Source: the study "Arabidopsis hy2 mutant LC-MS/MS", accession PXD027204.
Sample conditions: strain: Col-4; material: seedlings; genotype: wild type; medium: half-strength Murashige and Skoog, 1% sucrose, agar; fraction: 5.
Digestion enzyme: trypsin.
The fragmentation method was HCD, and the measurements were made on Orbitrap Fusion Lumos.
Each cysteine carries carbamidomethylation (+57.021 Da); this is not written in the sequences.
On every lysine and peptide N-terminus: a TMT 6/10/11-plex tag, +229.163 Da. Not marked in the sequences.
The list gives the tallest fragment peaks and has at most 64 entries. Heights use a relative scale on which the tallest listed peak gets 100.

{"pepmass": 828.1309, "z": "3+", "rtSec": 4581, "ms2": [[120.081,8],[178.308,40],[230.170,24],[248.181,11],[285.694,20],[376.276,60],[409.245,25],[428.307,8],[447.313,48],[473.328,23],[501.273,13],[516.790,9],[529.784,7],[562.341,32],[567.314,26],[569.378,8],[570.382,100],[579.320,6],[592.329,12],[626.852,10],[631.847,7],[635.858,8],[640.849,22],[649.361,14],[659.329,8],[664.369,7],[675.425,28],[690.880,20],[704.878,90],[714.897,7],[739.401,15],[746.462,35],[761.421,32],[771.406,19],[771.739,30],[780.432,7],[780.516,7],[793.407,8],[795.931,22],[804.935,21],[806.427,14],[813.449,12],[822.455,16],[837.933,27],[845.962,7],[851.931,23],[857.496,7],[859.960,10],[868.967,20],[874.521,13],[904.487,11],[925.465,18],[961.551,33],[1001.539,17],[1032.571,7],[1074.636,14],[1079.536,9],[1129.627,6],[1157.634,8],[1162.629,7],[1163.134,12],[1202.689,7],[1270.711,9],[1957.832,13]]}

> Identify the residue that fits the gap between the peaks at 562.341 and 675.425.
Here the gap is 113.084, a match for leucine or isoleucine (L/I) with its residue mass of 113.084.

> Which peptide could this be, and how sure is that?
DKDSQTFQLSQALDAK (very strong)

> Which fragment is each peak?
120.081 imm F | 230.170 tag ion | 376.276 y_1 | 409.245 b_3++ | 447.313 y_2 | 516.790 b_5++ | 562.341 y_3 | 567.314 b_6++ | 631.847 b_7-H2O++ | 640.849 b_7++ | 675.425 y_4 | 704.878 b_8++ | 746.462 y_5 | 761.421 b_9++ | 795.931 b_10-H2O++ | 804.935 b_10++ | 822.455 precursor-NH3+++ | 857.496 y_6-NH3 | 859.960 b_11-H2O++ | 868.967 b_11++ | 874.521 y_6 | 904.487 b_12++ | 961.551 y_7 | 1032.571 b_5 | 1074.636 y_8 | 1202.689 y_9

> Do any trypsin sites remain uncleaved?
1, after K2.

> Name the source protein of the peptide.
Signal recognition particle subunit SRP72 (At1g67680, Q9FXD4), residues 307 to 322; number of other genes with the same peptide: 3.